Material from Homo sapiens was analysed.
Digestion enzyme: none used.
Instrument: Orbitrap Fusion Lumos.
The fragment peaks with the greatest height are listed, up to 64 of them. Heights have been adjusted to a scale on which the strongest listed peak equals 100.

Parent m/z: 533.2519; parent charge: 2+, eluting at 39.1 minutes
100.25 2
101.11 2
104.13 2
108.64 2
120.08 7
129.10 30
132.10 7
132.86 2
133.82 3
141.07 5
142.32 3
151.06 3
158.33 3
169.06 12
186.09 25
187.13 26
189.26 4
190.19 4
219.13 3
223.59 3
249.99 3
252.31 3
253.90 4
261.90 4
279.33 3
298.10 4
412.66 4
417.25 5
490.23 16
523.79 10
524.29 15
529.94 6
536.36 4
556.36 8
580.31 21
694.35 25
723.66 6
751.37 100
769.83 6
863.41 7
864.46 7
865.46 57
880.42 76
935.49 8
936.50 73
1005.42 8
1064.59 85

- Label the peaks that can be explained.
  132.10 y1 +L, 417.25 y3 +RE, 580.31 y4 +Y, 694.35 y5 +N, 751.37 y6 +G, 880.42 y7 +E, 186.09 b2 +AN, 169.06 b2-NH3, 298.10 b3-NH3

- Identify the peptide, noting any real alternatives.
  * ANEGNYREL (confidence 0.99)